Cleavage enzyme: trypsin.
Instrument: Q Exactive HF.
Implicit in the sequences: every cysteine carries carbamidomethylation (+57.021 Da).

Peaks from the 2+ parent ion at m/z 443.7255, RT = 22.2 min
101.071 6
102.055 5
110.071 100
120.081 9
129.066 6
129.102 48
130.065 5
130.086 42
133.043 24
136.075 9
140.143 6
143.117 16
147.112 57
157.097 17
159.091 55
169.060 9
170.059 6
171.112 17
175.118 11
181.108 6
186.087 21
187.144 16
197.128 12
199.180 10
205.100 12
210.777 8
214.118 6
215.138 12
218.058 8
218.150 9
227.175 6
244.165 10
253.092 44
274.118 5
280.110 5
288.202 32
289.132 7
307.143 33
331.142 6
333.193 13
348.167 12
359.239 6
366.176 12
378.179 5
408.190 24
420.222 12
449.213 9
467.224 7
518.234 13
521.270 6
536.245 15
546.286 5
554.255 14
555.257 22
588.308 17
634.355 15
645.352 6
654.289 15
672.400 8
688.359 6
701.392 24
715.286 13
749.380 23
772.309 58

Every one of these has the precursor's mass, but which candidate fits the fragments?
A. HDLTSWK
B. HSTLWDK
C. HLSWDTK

Answer: A
Totals of matched b and y ions: 10 for A, 2 for B and 2 for C.

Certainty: confident, 99%
Fragment matches: Imm-H 110.071 | y1-H2O 129.102 | y1-NH3 130.086 | y1 147.112 | Imm-W 159.091 | int(LT-CO) 187.144 | int(LT-H2O) 197.128 | int(LT) 215.138 | b2 253.092 | int(SW) 274.118 | y2 333.193 | b3-H2O 348.167 | b3 366.176 | y3 420.222 | b4-H2O 449.213 | b4 467.224 | y4 521.270 | b5-H2O 536.245 | b5 554.255 | y5 634.355 | y6 749.380
Looks chimeric with: LGCFTCK, charge 2, m/z 443.20; its peaks: b2 171.112 | y2 307.143 | b3 331.142 | y3 408.190 | y4 555.257 | y5 715.286 | y6 772.309